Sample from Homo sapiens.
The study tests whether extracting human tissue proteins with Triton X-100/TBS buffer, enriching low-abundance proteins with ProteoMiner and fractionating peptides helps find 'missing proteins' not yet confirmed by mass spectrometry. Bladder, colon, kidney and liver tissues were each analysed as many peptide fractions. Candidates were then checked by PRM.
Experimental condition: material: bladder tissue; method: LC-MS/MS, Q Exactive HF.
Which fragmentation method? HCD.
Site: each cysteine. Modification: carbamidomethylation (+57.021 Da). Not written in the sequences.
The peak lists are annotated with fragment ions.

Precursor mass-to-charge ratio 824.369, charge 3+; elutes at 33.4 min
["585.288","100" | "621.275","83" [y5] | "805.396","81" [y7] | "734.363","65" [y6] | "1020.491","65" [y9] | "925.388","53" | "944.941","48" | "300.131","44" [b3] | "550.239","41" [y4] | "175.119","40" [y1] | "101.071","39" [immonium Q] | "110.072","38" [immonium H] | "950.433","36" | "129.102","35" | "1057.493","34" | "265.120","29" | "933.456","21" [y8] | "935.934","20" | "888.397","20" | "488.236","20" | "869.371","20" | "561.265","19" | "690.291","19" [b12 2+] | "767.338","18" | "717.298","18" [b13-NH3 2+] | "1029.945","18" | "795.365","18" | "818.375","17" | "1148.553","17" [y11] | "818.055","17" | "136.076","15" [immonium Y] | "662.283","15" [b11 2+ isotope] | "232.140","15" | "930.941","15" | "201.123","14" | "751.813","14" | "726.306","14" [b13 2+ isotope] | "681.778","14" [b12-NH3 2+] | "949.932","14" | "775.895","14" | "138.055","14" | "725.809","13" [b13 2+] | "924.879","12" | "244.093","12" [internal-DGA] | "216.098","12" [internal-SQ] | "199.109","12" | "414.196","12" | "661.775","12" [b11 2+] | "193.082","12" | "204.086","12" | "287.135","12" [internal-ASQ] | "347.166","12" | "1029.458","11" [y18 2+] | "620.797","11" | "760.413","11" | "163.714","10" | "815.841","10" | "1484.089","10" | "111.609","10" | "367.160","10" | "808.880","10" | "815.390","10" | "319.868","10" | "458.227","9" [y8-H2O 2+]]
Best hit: NGQIHYDHQNDGASQALASCQR with an M+1 precursor, high, 90%
Modified residues: only the fixed ones
Share of listed intensity explained: 47%
From protein: Protein ERGIC-53 (LMAN1, P49257)
Position in protein: 171-192
Taxon: Homo sapiens
Observed mass: 2470.085 Da (M+1 peak)
Order not shown by the fragments: N1-Q3, H5-D11, S19-Q21